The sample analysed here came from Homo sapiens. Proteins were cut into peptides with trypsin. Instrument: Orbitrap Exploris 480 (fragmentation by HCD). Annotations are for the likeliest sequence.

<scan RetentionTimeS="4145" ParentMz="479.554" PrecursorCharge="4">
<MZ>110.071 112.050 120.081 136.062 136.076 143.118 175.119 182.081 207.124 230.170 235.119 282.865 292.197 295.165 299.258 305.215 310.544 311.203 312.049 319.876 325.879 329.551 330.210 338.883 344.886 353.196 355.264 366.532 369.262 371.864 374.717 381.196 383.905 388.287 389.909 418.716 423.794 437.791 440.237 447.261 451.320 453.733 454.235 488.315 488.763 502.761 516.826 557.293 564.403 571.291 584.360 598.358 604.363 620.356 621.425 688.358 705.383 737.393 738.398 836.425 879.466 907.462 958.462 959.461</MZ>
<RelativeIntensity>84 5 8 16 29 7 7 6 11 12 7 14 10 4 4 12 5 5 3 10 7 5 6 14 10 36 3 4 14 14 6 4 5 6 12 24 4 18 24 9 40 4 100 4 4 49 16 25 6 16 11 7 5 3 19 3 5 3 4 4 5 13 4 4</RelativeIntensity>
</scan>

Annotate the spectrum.
* 451.32 = y(1) +K(tmtpro)
* 564.40 = y(2) +L
* 621.43 = y(3) +G
* 369.26 = b(1)²⁺ +(tmtpro)-K(tmtpro)
* 437.79 = b(2)²⁺ +H
* 292.20 = b(2)³⁺
* 488.32 = b(3)²⁺ +T
* 325.88 = b(3)³⁺
* 516.83 = b(4)²⁺ +G
* 344.89 = b(4)³⁺
* 598.36 = b(5)²⁺ +Y
* 110.07 = imm(H)
* 136.08 = imm(Y)
* 305.22 = whole tag

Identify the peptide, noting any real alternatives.
(tmtpro)-K(tmtpro)HTGYVGLK(tmtpro) (prob. 0.99)

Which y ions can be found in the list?
y1, y2 and y3.